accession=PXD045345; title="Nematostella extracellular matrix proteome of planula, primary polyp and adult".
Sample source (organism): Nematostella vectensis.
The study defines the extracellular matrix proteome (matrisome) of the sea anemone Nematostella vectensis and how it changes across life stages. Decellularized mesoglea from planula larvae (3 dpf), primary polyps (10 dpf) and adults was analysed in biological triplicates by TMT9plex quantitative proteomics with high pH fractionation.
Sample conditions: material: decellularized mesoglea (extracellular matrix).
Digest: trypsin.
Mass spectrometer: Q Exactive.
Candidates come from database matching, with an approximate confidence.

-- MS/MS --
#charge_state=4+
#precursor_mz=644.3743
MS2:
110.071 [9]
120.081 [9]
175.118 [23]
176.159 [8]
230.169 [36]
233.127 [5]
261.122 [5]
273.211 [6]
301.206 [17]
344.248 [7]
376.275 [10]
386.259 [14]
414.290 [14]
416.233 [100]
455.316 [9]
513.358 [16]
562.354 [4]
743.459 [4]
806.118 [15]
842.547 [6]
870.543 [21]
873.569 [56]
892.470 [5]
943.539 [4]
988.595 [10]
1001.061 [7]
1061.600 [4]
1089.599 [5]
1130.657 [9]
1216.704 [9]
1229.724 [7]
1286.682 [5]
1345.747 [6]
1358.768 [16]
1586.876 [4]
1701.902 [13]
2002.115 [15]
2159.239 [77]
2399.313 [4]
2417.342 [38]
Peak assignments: y1 at 175.118, y5 at 873.569, y6 at 988.595, y8 at 1216.704, y9 at 1345.747, y14 at 2159.239, b1 at 301.206, b2 at 416.233, b4 at 870.543, b6 at 1130.657, b7 at 1229.724, b8 at 1358.768, b10 at 1586.876, b11 at 1701.902, y4-NH3 at 743.459, a1 at 273.211, a4 at 842.547, int(PY-CO) at 233.127, int(PY) at 261.122, int(PK[TMT6plex]) at 455.316, int(PK[TMT6plex]PYVE) at 943.539, cleaved tag at 230.169
Best candidate: [TMT6plex]-ADPK[TMT6plex]PYVEVEDLDK[TMT6plex]LR (0.99)
Modified residues: a TMT 6/10/11-plex tag on the N-terminus, a TMT 6/10/11-plex tag on K4 and a TMT 6/10/11-plex tag on K14
Chemical formula: C108[13C]12H195N24[15N]3O34
Theoretical neutral mass: 2573.4673 Da
Intensity explained: 70%
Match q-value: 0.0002
Neutral mass: 2573.468 Da
Residues whose order the peaks leave open: P3-K4, P5-Y6, V9-E10, L12-L15